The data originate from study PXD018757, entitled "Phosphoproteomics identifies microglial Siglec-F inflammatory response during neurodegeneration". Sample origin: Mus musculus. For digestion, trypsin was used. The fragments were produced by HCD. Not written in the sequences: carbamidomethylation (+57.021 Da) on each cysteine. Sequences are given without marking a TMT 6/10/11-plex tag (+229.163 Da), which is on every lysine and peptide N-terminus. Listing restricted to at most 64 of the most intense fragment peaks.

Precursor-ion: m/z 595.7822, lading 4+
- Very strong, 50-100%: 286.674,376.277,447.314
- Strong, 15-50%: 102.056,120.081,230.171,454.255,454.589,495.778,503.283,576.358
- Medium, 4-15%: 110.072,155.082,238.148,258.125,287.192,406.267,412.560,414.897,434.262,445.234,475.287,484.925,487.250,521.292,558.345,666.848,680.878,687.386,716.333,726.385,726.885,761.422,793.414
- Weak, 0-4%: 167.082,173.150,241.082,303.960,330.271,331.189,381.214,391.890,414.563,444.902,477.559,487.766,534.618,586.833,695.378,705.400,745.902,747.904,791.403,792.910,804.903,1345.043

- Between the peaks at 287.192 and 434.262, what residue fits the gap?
  Spacing 147.070 -> phenylalanine (F), residue mass 147.068.

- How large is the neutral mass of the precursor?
  Applying (m/z − 1.00728) × 4 yields 2379.100 Da.

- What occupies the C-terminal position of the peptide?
  Lysine (K).

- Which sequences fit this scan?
  GFS[+79.9663]PPHRICS[+79.9663]FEEAK, 99%

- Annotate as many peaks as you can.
  376.277 (y1), 447.314 (y2), 576.358 (y3), 705.400 (y4), 287.192 (b1), 434.262 (b2), 558.345 (y3-H2O), 687.386 (y4-H2O), 716.333 (y9-NH3^2), 792.910 (y11-H3PO4^2), 503.283 (b3-H3PO4), 495.778 (b7-H3PO4^2), 406.267 (a2), 102.056 (Imm-E), 110.072 (Imm-H), 120.081 (Imm-F), 230.171 (intact tag)

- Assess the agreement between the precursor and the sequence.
  Calculated m/z: 595.7795; error: +4.5 ppm.

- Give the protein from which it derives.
  Serine/threonine-protein phosphatase 2B catalytic subunit beta isoform (Ppp3cb, P48453), residues 470 to 484.

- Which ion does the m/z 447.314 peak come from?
  Assignment for m/z 447.314: y2, i.e. the last 2 residues (AK), charge 1+.